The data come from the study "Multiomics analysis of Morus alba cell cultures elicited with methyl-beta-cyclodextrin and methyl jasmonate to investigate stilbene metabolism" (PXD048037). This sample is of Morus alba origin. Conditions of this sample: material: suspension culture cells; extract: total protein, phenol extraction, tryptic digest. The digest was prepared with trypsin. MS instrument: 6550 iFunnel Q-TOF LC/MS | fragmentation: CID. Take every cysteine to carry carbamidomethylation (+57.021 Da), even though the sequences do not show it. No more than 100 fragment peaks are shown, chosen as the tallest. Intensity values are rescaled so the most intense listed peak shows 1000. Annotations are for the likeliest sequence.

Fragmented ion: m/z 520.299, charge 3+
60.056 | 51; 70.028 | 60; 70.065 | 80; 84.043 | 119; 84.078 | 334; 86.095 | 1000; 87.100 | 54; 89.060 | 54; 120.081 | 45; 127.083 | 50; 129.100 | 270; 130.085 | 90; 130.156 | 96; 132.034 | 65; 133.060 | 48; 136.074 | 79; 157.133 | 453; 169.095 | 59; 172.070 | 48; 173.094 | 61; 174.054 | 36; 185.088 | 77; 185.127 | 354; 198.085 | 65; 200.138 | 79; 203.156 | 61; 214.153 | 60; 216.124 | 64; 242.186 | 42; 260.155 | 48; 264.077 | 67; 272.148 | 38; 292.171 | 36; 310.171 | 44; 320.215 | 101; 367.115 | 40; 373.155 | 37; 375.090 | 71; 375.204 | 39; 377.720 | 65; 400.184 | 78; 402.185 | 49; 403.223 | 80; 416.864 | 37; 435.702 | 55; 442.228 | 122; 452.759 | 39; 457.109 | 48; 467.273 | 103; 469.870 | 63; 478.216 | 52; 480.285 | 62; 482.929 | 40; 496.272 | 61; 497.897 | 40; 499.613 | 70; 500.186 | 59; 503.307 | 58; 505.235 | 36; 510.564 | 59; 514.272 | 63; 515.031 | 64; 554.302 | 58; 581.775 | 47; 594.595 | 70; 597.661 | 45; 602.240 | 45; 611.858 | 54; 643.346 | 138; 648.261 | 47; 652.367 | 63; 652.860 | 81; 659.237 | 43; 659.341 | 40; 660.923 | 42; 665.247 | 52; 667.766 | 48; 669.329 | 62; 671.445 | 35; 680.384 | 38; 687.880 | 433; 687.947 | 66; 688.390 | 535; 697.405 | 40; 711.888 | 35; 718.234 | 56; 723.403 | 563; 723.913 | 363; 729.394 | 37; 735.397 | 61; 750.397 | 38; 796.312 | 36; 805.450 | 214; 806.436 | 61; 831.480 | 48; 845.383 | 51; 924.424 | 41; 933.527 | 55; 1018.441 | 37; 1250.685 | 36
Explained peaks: 310.171 y2, 480.285 y4, 805.450 y7, 403.223 y7²⁺, 933.527 y8, 467.273 y8²⁺, 652.367 y11²⁺, 687.880 y12²⁺, 723.403 y13²⁺, 185.127 b2, 377.720 b7²⁺, 129.100 y1-H2O, 130.085 y1-NH3, 643.346 y11-H2O²⁺, 157.133 a2, 442.228 AEQL internal, 496.272 PLDGL internal, 70.065 imm(P), 84.043 imm(E-H2O), 86.095 imm(L/I), 136.074 imm(Y), 87.100 imm(L/I)+i
Sequence: LAAEQLKPLDGLYK - high, 99%
Formula: C72H119N17O21 | Backbone bonds with an ion: 7 of 13 | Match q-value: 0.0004